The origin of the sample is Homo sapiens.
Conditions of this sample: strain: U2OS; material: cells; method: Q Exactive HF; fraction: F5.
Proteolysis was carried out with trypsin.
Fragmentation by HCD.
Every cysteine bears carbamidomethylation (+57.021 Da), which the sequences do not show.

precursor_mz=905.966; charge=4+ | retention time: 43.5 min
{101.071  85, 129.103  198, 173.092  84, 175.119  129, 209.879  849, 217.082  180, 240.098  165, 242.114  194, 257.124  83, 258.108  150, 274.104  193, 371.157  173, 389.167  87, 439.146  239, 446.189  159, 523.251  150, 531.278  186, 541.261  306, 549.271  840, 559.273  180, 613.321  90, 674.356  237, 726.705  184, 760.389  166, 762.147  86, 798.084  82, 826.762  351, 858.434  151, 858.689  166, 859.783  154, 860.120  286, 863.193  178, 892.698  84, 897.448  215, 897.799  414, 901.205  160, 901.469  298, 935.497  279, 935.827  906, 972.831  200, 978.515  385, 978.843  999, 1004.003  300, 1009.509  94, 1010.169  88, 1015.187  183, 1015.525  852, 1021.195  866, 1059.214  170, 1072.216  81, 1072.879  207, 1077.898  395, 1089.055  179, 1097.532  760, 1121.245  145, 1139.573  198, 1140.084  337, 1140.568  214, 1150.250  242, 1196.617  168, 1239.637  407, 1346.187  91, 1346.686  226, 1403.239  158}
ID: ATSEGIQEINVSLTGLGHSTGTLQKPPNDGGITGNR as its M+1 isotope
Posterior probability: 85%
Next best: something else 15%
PTMs: none
Elemental formula: C151H251N47O56
Share of listed intensity explained: 65%
Backbone bonds with an ion: 16 of 35
Species: Homo sapiens
Assignments:
- y1 +R, 175.12
- y7, 674.36
- y11, 1097.53
- y11++, 549.27
- y12++ +K, 613.32
- y20++, 1004.00
- y22++ +GL, 1089.06
- y23++ +T, 1139.57
- y25++ +SL, 1239.64
- y25+++, 826.76
- y26+++ +V, 859.78
- y27++ +N, 1346.19
- y27+++, 897.80
- y28+++ +I, 935.50
- y29+++ +E, 978.52
- y30+++ +Q, 1021.20
- y32+++ +GI, 1077.90
- b2 +AT, 173.09
- b4 +SE, 389.17
- b5 +G, 446.19
- b6 +I, 559.27
- b3-H2O, 242.11
- b4-H2O, 371.16
- b6-H2O, 541.26
- a6, 531.28
- precursor-H2O++++, 901.21
- int(SE), 217.08
- int(QE-H2O), 240.10
- int(QE), 258.11
- int(SEG), 274.10
- immonium Q, 101.07
- y26+++ isotope, 860.12
- y28+++ isotope, 935.83
- y29+++ isotope, 978.84
- y23++ isotope, 1140.08
- y27++ isotope, 1346.69